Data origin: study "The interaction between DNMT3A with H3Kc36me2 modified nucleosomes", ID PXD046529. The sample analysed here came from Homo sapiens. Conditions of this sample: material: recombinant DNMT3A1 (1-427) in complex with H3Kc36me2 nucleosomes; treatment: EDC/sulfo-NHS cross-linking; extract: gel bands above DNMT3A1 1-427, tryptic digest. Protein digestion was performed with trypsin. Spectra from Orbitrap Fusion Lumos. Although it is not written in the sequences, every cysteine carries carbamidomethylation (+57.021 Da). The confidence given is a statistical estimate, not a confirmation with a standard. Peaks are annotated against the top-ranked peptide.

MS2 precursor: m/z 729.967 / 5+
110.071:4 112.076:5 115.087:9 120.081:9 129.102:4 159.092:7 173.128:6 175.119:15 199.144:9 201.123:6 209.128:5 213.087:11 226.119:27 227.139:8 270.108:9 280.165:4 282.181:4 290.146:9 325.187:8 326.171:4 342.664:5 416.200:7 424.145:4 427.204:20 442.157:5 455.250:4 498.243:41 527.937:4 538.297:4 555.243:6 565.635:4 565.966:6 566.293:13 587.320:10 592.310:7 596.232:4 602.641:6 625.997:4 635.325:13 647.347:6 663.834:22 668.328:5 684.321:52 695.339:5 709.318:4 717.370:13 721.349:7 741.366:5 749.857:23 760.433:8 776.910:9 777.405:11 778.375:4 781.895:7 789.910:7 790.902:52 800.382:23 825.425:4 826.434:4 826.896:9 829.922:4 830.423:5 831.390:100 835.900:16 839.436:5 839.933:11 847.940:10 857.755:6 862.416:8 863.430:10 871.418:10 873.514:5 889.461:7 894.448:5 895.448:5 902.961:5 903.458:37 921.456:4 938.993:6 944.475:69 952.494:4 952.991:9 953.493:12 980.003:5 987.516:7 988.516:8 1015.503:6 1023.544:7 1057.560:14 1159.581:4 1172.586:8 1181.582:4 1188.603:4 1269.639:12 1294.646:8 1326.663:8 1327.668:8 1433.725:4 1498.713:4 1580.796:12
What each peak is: 175.12 -> y1 +R, 290.15 -> y2 +D, 427.20 -> y3 +H, 498.24 -> y4 +A, 684.32 -> y5 +W, 342.66 -> y5(2+), 831.39 -> y6 +F, 416.20 -> y6(2+), 944.48 -> y7 +I, 1057.56 -> y8 +I, 1172.59 -> y9 +D, 1269.64 -> y10 +P, 635.33 -> y10(2+), 1326.66 -> y11 +G, 663.83 -> y11(2+), 721.35 -> y12(2+) +D, 1498.71 -> y13 +G, 749.86 -> y13(2+), 800.38 -> y14(2+) +T, 835.90 -> y15(2+) +A, 871.42 -> y16(2+) +A, 201.12 -> b2 +VT, 566.29 -> b5 +VEH, 778.38 -> b7 +PD, 1433.73 -> b12, 717.37 -> b12(2+), 1580.80 -> b13 +F, 790.90 -> b13(2+), 839.44 -> b14(2+) +P, 903.46 -> b15(2+) +Q, 602.64 -> b15(3+), 952.99 -> b16(2+) +V, 988.52 -> b17(2+) +A, 826.90 -> y15-18(2+), 862.42 -> y16-18(2+), 282.18 -> b3-18, 781.90 -> b13-18(2+), 830.42 -> b14-18(2+), 894.45 -> b15-18(2+), 980.00 -> b17-17(2+), 173.13 -> a2, 538.30 -> a5, 213.09 -> internal-PD, 226.12 -> internal-PQ, 270.11 -> internal-DGP, 325.19 -> internal-PQV, 326.17 -> internal-PDI, 110.07 -> immonium H, 120.08 -> immonium F, 159.09 -> immonium W, 953.49 -> b16(2+) 13C, 1327.67 -> y11 13C
Best match: VTVEHPDKLEEK(+27.99)FPQVAATGDGPDIIFWAHDR 0.80; or VTVEHPDK(+27.99)LEEKFPQVAATGDGPDIIFWAHDR 0.05
Positional isomers that this scan does not fully resolve.
Protein match: Maltose/maltodextrin-binding periplasmic protein (malE, P0AEX9)
Observed mass: 3644.799 Da